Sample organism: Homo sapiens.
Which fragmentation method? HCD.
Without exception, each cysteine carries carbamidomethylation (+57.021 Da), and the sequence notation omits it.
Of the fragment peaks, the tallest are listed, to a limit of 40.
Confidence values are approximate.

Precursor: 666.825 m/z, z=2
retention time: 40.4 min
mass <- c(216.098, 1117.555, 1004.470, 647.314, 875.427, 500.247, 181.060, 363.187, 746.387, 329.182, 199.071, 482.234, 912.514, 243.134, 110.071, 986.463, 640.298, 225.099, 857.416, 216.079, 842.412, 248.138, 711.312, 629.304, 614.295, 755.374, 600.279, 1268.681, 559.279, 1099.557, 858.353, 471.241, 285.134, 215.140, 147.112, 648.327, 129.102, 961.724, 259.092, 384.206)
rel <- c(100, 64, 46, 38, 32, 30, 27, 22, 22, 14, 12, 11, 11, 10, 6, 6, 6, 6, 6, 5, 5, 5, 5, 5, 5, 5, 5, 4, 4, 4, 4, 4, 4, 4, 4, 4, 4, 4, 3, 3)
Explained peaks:
216.10,b2
1117.56,y9
1004.47,y8
647.31,y5
875.43,y7
500.25,y4
363.19,y3
746.39,y6
329.18,b3
199.07,b2-NH3
482.23,y4-H2O
243.13,internal-LE
110.07,imm. H
986.46,y8-H2O
225.10,internal-HS
857.42,y7-H2O
629.30,y5-H2O
559.28,y9²⁺
285.13,internal-FH
215.14,internal-LE-CO
147.11,y1
129.10,y1-H2O
259.09,internal-EE
384.21,internal-VFH
Possible sequences:
1) SQLEEVFHSEK - confident, 99%
Elemental formula: C58H89N15O21
Cleavages seen: 8 of 10
From protein: Serpin B13 (SERPINB13, Q9UIV8)
Protein positions: 51-61
Observed mass: 1331.635 Da